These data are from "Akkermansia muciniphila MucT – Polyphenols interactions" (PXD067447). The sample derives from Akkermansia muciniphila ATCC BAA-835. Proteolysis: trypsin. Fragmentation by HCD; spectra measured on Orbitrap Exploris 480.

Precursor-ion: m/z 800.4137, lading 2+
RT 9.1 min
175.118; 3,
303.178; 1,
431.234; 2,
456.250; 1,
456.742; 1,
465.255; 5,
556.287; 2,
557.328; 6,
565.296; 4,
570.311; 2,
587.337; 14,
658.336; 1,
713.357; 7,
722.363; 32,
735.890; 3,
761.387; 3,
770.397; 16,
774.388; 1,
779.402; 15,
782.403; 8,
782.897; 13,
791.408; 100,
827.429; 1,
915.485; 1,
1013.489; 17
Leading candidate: EVIEAERADQRQR
Confidence: almost certain
Alternatives: -
Intensity explained: 62%
Cleavages seen: 7 of 12
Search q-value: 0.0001
Protein: 30S ribosomal protein S1 (Amuc_0247, B2UME1)
Protein positions: 166-178
Precursor neutral mass: 1598.813 Da
Order not fixed by the main ion series: V2-E4, A5-E6, A8-D9, Q10-R11
Matched peaks:
175.118; 3 (y1),
303.178; 1 (y2),
431.234; 2 (unassigned),
456.250; 1 (y7-H2O++),
456.742; 1 (y7-NH3++),
465.255; 5 (y7++),
556.287; 2 (y9-H2O++),
557.328; 6 (unassigned),
565.296; 4 (y9++),
570.311; 2 (y4-NH3),
587.337; 14 (y4),
658.336; 1 (unassigned),
713.357; 7 (b12++),
722.363; 32 (unassigned),
735.890; 3 (y12++),
761.387; 3 (unassigned),
770.397; 16 (unassigned),
774.388; 1 (unassigned),
779.402; 15 (unassigned),
782.403; 8 (unassigned),
782.897; 13 (unassigned),
791.408; 100 (precursor-H2O++),
827.429; 1 (b7),
915.485; 1 (unassigned),
1013.489; 17 (b9)